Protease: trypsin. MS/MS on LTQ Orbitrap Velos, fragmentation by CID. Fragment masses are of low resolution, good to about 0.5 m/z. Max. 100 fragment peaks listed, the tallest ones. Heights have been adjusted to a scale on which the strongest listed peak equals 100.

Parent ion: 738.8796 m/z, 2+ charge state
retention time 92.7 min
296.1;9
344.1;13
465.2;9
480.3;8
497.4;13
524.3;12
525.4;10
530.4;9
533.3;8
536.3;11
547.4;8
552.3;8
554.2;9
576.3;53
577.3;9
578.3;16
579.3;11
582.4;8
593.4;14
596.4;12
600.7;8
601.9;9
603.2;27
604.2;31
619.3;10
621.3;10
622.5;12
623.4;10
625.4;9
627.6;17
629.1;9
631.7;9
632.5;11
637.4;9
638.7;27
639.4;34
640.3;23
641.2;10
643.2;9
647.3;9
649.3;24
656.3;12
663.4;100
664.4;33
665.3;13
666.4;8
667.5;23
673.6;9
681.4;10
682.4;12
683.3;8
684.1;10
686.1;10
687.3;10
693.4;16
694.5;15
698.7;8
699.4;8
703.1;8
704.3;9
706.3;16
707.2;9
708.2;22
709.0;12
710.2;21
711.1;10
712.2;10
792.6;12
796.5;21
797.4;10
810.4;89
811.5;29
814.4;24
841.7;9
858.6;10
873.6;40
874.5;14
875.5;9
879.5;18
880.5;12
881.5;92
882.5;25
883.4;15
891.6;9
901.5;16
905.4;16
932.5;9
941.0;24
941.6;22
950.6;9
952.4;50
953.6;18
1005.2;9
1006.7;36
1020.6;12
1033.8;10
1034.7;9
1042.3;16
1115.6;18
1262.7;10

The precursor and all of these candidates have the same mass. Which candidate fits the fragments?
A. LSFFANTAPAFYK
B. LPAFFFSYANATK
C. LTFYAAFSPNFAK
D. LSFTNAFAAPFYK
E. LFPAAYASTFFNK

The answer is C. Compare the matched b and y ions: 5 for A, 6 for B, 14 for C, 5 for D and 5 for E.

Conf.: 99%
Fragment matches: 663.4 = y6, 881.5 = y8, 810.4 = y7, 576.3 = y5, 952.4 = y9, 664.4 = y6 13C, 811.5 = y7 13C, 882.5 = y8 13C, 814.4 = b7, 796.5 = b7-H2O, 1115.6 = y10, 953.6 = y9 13C, 578.3 = b5-H2O, 901.5 = b8, 596.4 = b5, 797.4 = b7-H2O 13C, 1262.7 = y11, 577.3 = y5 13C